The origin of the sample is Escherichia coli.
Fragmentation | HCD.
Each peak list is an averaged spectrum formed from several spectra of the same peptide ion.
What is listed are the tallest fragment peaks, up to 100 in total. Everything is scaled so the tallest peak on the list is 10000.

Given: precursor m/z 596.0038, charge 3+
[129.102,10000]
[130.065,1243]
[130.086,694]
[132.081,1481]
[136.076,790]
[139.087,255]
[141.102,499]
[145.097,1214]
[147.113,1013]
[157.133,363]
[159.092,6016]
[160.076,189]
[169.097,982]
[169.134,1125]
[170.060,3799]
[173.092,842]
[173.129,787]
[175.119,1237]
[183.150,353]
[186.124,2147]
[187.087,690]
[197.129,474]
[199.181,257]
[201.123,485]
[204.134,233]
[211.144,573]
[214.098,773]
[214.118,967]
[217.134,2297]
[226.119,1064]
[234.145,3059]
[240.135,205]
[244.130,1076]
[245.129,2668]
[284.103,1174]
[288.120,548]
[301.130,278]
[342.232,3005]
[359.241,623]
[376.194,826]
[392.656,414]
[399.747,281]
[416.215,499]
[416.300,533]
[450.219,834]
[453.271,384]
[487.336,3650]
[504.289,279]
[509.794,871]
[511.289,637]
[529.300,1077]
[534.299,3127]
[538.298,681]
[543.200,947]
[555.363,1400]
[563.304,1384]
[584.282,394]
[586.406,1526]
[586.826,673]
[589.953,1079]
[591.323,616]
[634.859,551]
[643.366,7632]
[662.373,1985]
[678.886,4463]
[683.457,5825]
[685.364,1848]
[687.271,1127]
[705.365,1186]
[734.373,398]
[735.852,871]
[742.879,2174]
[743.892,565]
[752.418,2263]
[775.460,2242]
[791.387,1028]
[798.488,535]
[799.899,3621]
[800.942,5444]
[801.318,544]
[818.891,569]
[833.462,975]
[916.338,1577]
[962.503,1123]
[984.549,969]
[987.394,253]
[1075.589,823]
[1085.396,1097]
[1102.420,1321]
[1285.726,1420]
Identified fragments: {"175.119": "y1+", "376.194": "y4+", "504.289": "y5+", "591.323": "y6+", "705.365": "y7+", "833.462": "y8+", "962.503": "y9+", "1075.589": "y10+", "538.298": "y10++", "1285.726": "y12+", "643.366": "y12++", "678.886": "y13++", "752.418": "y14++", "800.942": "y15++", "534.299": "y15+++", "186.124": "b2+", "634.859": "y12-NH3++", "169.097": "b2-NH3+", "453.271": "int(PLLE)"}
Peptide candidates:
- GKPFAPLLEKNSKSGGR | 0.99
Modifications: none; Formula: C79H132N24O23; Calculated mass: 1784.9897 Da; Intensity explained: 27%; Source protein: Large ribosomal subunit protein uL2 (rplB, P60422); Location: 27-43; Protein's organism: Escherichia coli; Residues whose order the peaks leave open: G1-K2, P6-L7, S14-G16